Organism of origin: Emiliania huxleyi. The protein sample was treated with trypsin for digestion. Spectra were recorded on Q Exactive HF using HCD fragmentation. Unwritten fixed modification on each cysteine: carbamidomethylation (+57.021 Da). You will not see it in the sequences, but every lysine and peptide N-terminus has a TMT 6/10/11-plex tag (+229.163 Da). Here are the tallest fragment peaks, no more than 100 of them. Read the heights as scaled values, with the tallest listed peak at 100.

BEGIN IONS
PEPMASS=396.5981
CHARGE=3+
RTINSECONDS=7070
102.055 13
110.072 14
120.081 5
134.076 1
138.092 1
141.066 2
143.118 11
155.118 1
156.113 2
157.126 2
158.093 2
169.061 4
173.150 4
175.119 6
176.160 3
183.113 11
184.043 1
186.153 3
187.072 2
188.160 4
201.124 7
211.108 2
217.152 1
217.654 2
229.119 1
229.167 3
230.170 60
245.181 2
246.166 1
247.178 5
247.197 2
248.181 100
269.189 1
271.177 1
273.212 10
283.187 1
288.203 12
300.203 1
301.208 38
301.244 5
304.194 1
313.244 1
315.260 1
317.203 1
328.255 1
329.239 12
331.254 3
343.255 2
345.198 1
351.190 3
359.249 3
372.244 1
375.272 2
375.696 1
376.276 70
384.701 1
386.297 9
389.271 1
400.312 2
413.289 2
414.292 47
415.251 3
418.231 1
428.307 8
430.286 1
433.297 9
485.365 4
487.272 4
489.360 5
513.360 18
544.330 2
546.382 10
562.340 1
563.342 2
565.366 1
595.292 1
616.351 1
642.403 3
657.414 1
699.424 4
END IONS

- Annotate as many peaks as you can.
  102.06 E immonium; 230.17 cleaved tag; 245.18 y2^2; 273.21 a1; 301.21 b1; 359.25 y1-NH3; 376.28 y1; 386.30 a2; 414.29 b2; 485.37 a3; 489.36 y2; 513.36 b3; 546.38 y3; 642.40 b4; 657.41 y4-H2O; 699.42 b5

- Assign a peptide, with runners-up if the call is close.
  ALVEGLK (fairly confident)